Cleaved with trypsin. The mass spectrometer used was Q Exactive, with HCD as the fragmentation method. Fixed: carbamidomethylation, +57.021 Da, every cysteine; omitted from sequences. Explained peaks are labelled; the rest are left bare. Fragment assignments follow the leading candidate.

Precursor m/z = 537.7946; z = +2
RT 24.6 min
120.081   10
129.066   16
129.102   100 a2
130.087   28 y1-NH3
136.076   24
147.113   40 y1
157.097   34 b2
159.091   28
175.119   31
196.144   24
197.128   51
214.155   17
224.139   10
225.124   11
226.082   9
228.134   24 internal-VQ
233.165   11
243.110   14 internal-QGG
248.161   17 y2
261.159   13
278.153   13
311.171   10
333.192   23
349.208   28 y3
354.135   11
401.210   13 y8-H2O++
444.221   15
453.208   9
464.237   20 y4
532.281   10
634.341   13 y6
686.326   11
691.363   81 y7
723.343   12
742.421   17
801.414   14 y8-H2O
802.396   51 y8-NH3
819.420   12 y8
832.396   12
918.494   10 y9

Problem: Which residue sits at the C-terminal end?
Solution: K (lysine).

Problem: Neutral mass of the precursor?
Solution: 1073.575 Da, obtained as 2 × (m/z − 1.00728).

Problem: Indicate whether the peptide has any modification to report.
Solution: No, there is none to report.

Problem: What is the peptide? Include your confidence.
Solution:
  GVVQGGLDTTK (almost certain)

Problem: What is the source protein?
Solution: Perilipin-4 (Plin4, O88492), residues 246 to 256.